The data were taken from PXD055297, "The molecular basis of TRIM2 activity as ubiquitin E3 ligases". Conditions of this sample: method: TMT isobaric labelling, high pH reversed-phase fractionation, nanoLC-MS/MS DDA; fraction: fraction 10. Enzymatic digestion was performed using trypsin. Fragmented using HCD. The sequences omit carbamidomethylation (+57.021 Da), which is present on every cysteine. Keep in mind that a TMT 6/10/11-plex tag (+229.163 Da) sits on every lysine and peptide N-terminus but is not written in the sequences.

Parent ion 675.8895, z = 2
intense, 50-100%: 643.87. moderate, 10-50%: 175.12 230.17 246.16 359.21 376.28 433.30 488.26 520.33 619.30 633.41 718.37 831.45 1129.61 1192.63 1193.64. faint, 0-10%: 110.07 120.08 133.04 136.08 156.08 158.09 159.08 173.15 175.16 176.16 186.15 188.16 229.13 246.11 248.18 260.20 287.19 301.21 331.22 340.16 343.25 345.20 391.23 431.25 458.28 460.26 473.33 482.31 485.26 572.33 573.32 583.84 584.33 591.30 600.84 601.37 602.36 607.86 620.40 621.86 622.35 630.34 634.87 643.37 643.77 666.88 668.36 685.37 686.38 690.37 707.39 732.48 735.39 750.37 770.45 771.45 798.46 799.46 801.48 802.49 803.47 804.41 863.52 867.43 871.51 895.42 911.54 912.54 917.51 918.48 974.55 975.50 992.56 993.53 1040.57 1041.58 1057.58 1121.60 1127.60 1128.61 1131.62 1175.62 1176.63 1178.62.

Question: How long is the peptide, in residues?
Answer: Number of residues: 8.

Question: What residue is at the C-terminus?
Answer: K, that is, lysine.

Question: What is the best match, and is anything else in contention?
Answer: EEMVLSGK
Conf.: 99%

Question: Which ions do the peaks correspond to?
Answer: 230.17 is tag ion; 331.22 is a1; 359.21 is b1; 376.28 is y1; 433.30 is y2; 460.26 is a2; 488.26 is b2; 520.33 is y3; 591.30 is a3; 619.30 is b3; 633.41 is y4; 666.88 is parent-18^2+; 690.37 is a4; 718.37 is b4; 732.48 is y5; 831.45 is b5; 863.52 is y6; 918.48 is b6; 975.50 is b7; 992.56 is y7